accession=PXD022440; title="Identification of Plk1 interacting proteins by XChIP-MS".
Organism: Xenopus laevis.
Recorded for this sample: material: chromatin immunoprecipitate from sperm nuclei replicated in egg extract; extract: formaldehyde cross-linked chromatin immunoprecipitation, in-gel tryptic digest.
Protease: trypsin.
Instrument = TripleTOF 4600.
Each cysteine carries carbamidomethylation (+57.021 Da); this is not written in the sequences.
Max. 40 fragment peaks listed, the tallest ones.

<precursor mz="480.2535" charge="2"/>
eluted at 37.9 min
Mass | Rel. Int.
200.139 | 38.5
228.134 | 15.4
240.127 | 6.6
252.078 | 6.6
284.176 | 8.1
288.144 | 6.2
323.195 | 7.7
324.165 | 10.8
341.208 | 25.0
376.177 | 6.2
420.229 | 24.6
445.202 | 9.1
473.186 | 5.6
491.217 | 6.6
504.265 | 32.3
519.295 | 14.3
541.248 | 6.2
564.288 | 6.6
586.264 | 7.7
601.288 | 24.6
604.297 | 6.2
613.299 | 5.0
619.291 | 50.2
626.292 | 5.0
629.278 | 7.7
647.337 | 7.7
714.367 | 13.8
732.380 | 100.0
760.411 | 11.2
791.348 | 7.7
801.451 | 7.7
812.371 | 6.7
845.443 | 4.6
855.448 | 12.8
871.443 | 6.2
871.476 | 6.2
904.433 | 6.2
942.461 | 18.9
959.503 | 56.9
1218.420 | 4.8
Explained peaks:
| m/z | ion |
|---|---|
| 284.176 | y2 |
| 504.265 | y4 |
| 619.291 | y5 |
| 732.380 | y6 |
| 845.443 | y7 |
| 228.134 | b2 |
| 324.165 | y3-NH3 |
| 601.288 | y5-H2O |
| 714.367 | y6-H2O |
| 200.139 | a2 |
| 959.503 | prec |
| 473.186 | int DYGH |
What it could be:
1. NLIDYGHK - 0.99
Mass error: +5.4 ppm
Bond coverage: 5 of 7
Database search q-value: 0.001
Protein: NADH dehydrogenase [ubiquinone] 1 beta subcomplex subunit 5, mitochondrial (ndufb5.L, Q8AVD8)
Observed mass: 958.492 Da
Residues the ladder does not order: Y5-G6, H7-K8